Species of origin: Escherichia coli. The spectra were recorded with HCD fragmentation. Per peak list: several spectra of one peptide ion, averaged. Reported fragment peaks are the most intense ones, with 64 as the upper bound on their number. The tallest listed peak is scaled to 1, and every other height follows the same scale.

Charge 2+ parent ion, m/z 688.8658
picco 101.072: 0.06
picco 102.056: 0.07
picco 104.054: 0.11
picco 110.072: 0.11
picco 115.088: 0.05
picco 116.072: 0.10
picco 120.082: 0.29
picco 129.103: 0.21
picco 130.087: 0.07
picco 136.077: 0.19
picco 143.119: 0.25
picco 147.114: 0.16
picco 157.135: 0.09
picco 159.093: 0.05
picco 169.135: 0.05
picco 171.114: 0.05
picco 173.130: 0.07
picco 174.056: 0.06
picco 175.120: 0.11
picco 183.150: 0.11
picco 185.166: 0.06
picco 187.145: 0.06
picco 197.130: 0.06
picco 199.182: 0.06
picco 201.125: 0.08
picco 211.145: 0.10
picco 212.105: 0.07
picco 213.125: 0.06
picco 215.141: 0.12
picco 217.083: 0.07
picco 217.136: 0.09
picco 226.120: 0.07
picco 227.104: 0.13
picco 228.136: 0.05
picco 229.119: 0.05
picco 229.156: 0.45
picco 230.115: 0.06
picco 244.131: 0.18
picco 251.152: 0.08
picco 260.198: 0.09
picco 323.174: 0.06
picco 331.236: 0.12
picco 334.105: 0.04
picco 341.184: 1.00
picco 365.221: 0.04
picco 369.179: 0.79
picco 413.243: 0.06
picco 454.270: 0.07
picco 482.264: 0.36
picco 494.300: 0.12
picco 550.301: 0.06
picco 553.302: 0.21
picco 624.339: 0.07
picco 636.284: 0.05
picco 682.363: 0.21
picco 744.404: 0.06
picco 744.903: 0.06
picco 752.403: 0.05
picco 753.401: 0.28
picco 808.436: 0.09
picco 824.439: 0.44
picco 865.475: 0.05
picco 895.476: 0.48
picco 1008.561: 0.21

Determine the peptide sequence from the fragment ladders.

Precursor m/z = 688.8658, charge = 2+, neutral mass = 1375.717 Da.

With water plus a proton (19.018) as the starting point, the y ladder from the C-terminus reads:
y1 147.114: +128.096 = K
y2 260.198: +113.084 = L/I
y3 331.236: +71.038 = A
y4 494.300: +163.064 = Y
y6 682.363: +188.063 = a gap that fits G + M, or S + T (order open)
y7 753.401: +71.038 = A
y8 824.439: +71.038 = A
y9 895.476: +71.037 = A
y10 1008.561: +113.085 = L/I
End of the y ladder to MH+: 368.16 = residues not identified by this step

From a start of one proton (1.007), the b ions read from the N-terminal end:
b? 369.179: +368.172 = residues not identified by this step
b? 482.264: +113.085 = L/I
b? 553.302: +71.038 = A
b? 624.339: +71.037 = A
b? 752.403: +128.064 = a gap that fits Q, or A + G (order open)

Given the precursor mass, the b ion at 752.403 and the y ion at 682.363 break bonds that are 57.03 apart: G
Given the precursor mass, the b ion at 752.403 and the y ion at 494.300 break bonds that are 131.03 apart: M

These singly charged ions give only part of the sequence: [368.172]LAAAGMYALK. Leu and Ile weigh the same, so both are written L.

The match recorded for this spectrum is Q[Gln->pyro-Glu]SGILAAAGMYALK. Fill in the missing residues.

Q[Gln->pyro-Glu]SGI accounts for the 368.172 gap (calc. 368.170).
Whole peptide: calculated 1375.717 Da, measured 1375.717.

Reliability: 99%
What each peak is:
147.114 y1+
260.198 y2+
331.236 y3+
494.300 y4+
682.363 y6+
753.401 y7+
824.439 y8+
895.476 y9+
1008.561 y10+
369.179 b4+
482.264 b5+
553.302 b6+
624.339 b7+
752.403 b9+
129.103 y1-H2O+
130.087 y1-NH3+
341.184 a4+
454.270 a5+
143.119 int. GI-CO
171.114 int. GI
104.054 immonium M
136.077 immonium Y